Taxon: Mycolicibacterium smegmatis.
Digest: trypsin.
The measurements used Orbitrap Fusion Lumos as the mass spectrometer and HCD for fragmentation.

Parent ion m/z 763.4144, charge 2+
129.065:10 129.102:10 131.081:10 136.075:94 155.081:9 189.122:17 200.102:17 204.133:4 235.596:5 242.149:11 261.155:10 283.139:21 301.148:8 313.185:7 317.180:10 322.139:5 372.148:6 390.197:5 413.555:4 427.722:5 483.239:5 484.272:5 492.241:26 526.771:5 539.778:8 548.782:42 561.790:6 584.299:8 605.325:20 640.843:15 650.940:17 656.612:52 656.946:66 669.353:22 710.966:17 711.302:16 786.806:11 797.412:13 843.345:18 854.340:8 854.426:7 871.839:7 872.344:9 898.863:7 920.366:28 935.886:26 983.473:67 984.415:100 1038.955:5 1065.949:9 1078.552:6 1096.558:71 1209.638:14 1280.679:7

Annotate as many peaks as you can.
y2 at 189.122, y4 at 317.180, b3 at 301.148, b8 at 797.412, b9 at 854.426, b9²⁺ at 427.722, b10 at 983.473, b10²⁺ at 492.241, b11 at 1096.558, b11²⁺ at 548.782, b12 at 1209.638, b12²⁺ at 605.325, b13 at 1280.679, b13²⁺ at 640.843, b14²⁺ at 669.353, b3-H2O at 283.139, b10-H2O²⁺ at 483.239, b11-H2O at 1078.552, b11-H2O²⁺ at 539.778, int(AGA) at 200.102, int(LAG) at 242.149, int(LAGA) at 313.185, int(NAGE) at 372.148

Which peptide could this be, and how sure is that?
1. KGDPTINAGELLAGAV: very strong

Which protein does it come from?
Alkyl hydroperoxide reductase C (MSMEG_4891, A0R1V9), residues 180 to 195.

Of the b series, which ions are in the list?
b3, b8, b9, b10, b11, b12, b13 and b14.